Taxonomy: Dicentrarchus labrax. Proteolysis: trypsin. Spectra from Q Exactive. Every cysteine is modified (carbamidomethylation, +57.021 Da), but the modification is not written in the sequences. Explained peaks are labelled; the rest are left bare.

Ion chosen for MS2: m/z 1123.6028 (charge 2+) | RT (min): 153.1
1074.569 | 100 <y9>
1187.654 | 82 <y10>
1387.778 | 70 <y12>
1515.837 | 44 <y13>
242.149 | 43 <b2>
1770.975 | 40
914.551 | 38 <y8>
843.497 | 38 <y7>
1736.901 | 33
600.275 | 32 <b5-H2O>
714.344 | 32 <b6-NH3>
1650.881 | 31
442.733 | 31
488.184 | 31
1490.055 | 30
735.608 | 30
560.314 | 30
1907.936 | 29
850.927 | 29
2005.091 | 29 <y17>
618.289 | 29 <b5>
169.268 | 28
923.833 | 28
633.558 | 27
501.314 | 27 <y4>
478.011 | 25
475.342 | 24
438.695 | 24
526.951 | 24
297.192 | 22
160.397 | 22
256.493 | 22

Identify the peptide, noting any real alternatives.
IQFNDLQSLLCATLQNVLR [99%]

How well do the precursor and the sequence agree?
Calculation gives m/z 1123.6017, hence an error of +1.0 ppm.